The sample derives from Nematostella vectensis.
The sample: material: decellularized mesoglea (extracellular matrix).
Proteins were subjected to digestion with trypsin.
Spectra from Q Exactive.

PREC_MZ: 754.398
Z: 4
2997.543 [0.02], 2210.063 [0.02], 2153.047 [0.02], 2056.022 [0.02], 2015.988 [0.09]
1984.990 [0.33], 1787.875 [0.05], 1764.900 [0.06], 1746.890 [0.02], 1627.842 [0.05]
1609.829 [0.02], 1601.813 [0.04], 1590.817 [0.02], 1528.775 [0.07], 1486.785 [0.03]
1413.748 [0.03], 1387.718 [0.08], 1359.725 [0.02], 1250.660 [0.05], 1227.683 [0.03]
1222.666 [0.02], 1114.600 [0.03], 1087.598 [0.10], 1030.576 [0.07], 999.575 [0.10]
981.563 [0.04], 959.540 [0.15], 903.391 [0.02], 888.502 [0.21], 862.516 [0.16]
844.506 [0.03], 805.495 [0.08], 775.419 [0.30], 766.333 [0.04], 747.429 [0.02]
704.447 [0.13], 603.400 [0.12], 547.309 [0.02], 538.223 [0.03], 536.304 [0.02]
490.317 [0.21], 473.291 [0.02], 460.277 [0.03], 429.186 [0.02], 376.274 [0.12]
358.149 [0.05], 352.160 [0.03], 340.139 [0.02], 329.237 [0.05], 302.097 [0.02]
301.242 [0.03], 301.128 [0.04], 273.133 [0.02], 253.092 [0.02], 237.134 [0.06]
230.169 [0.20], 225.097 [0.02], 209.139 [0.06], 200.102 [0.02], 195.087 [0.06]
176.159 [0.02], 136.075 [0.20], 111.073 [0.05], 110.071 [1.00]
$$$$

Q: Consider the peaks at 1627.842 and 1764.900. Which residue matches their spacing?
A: The difference is 137.058, which corresponds to histidine (H), residue mass 137.059.

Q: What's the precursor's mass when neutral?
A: Mass (neutral) 3013.563 Da, computed as (m/z − 1.00728) × 4.

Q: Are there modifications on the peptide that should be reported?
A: Yep: a TMT 6/10/11-plex tag on the N-terminus and a TMT 6/10/11-plex tag on K24.

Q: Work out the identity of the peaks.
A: 376.274 y1, 490.317 y2, 603.400 y3, 704.447 y4, 805.495 y5, 862.516 y6, 999.575 y7, 1114.600 y8, 1227.683 y9, 1413.748 y11, 1528.775 y12, 1627.842 y13, 1764.900 y14, 1984.990 y16, 2056.022 y17, 329.237 b1, 460.277 b2, 547.309 b3, 775.419 b5, 888.502 b6, 959.540 b7, 1030.576 b8, 1087.598 b9, 1250.660 b10, 1387.718 b11, 1486.785 b12, 1601.813 b13, 1787.875 b15, 2015.988 b17, 2153.047 b18, 2210.063 b19, 473.291 y2-NH3, 844.506 y6-H2O, 981.563 y7-H2O, 1609.829 y13-H2O, 1746.890 y14-H2O, 301.242 a1, 747.429 a5, 1222.666 a10, 1359.725 a11, 195.087 int(HG), 200.102 int(AAG), 209.139 int(HV-CO), 225.097 int(DH-CO), 237.134 int(HV), 253.092 int(DH), 273.133 int(YH-CO), 301.128 int(YH), 302.097 int(DAD), 352.160 int(HVD), 358.149 int(GYH), 429.186 int(AGYH), 110.071 H immonium, 136.075 Y immonium, 230.169 cleaved tag, 111.073 H immonium isotope

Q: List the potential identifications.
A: (+229.16)-VMSDILAAGYHVDADLDHGTTLNK(+229.16)
P(correct): 99%

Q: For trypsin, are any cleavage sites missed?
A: No missed cleavages.

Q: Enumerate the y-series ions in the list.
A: y1, y2, y3, y4, y5, y6, y7, y8, y9, y11, y12, y13, y14, y16 and y17.

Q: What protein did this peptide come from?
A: threonine--tRNA ligase (NEMVEDRAFT_v1g219591, A7SYN6), residues 473 to 496.